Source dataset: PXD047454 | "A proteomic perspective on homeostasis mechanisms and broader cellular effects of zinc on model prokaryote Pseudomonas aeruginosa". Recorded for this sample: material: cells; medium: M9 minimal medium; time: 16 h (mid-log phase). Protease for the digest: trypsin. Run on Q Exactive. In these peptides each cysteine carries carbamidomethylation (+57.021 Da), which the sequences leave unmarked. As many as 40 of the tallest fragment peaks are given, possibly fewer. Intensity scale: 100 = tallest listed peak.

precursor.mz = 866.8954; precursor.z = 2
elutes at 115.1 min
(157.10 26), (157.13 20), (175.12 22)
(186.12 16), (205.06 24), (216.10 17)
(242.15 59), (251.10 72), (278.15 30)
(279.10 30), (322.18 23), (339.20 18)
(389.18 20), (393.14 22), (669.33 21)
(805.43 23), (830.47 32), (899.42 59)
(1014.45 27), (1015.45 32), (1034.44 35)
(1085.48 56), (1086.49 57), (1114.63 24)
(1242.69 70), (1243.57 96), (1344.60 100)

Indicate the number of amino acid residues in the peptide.
Length: 16 residues.

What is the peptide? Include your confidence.
LAGM(ox)TGTADTEAFEFR
Est. probability: 0.99
Next best: none

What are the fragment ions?
a2 157.13
y1 175.12
internal GM(ox) 205.06
b3 242.15
y2 322.18
b4 389.18
y5 669.33
y7 899.42
y8 1014.45
y8+i 1015.45
y9 1085.48
y9+i 1086.49
y11 1243.57
y12 1344.60

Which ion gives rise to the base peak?
The signal at m/z 1344.60 corresponds to y12, namely the last 12 residues (TGTADTEAFEFR), charge 1+.

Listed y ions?
y1, y2, y5, y7, y8, y9, y11 and y12.